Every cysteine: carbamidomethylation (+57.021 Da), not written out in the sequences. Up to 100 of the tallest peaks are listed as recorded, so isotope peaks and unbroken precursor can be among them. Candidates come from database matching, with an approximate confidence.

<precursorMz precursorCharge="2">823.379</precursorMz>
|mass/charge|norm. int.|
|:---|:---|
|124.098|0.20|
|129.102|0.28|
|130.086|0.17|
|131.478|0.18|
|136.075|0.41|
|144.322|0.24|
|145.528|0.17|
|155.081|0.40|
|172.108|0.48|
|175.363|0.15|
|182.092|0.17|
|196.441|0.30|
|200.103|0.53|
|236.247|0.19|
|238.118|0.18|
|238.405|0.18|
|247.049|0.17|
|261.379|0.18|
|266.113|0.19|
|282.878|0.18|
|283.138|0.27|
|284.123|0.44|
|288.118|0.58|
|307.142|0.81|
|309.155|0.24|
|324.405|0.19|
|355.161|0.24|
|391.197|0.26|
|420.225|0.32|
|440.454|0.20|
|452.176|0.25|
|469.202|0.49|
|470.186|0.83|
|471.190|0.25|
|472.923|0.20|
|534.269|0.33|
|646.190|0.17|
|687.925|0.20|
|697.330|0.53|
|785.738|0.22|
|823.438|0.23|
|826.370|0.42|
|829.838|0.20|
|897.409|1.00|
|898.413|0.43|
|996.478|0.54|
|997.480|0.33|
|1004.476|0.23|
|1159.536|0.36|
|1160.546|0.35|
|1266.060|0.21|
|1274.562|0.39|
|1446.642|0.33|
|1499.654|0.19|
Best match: QATADYVAEYNLCK, firm
Modifications: only the fixed ones
Elemental formula: C71H108N18O25S
Monoisotopic mass: 1644.7454 Da
Bonds covered: 11 of 13
Protein: Complement component C9 (c9, A0A671XHX8)
Residues: 484-497
Taxon: Sparus aurata
Order not shown by the fragments: Q1-A2, T3-A4
Peak identities:
y1-H2O	129.102
y1-NH3	130.086
imm(Y)	136.075
a2	172.108
b2-H2O	182.092
b2	200.103
b3-H2O	283.138
b3-NH3	284.123
int. TAD	288.118
y2	307.142
b4-NH3	355.161
int. YNL	391.197
y3	420.225
b5-H2O	469.202
b5-NH3	470.186
b5-NH3 iso1	471.190
y4	534.269
y5	697.330
y6	826.370
y7	897.409
y7 iso1	898.413
y8	996.478
y8 iso1	997.480
y9	1159.536
y9 iso1	1160.546
y10	1274.562
y12	1446.642
b13	1499.654

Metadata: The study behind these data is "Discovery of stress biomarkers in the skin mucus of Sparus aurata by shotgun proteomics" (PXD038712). Species of origin: Sparus aurata. Experimental condition: material: skin mucus; treatment: hypoxia. The digesting enzyme was trypsin. MS instrument: Q Exactive.